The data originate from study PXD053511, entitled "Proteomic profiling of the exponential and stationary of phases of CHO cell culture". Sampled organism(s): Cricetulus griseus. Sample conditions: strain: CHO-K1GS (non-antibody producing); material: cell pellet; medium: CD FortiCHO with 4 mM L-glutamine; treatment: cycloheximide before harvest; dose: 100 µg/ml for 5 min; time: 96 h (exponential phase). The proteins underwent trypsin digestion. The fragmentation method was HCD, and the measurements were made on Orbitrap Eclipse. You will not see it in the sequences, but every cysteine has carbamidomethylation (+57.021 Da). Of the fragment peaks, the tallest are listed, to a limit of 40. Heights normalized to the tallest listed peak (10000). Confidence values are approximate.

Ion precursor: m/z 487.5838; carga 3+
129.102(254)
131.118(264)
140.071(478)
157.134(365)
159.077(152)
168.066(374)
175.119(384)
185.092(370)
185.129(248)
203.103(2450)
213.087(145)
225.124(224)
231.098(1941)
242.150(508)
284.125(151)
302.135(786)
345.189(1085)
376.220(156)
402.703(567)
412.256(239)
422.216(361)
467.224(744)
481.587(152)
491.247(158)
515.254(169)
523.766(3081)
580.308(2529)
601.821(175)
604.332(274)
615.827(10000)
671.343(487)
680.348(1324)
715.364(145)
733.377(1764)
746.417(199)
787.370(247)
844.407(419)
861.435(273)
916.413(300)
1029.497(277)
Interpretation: TEAILEDEQTRR - confident, 99%
Elemental formula: C59H101N19O24 | Monoisotopic mass: 1459.7267 Da | Measured neutral mass: 1459.730 Da
What each peak is: 157.134 (internal AI-CO), 175.119 (y(1)), 185.129 (internal AI), 203.103 (a(2)), 213.087 (b(2)-H2O), 231.098 (b(2)), 284.125 (b(3)-H2O), 302.135 (b(3)), 345.189 (y(5)^2+), 402.703 (y(6)^2+), 467.224 (y(7)^2+), 515.254 (y(8)-NH3^2+), 523.766 (y(8)^2+), 580.308 (y(9)^2+), 615.827 (y(10)^2+), 671.343 (y(11)-H2O^2+), 680.348 (y(11)^2+), 787.370 (y(6)-NH3), 916.413 (y(7)-NH3), 1029.497 (y(8)-NH3)
Looks chimeric with: LQELDAASK (2+, m/z 487.76): 242.150 (b(2)), 376.220 (y(4)), 491.247 (y(5)), 604.332 (y(6)), 733.377 (y(7)), 861.435 (y(8))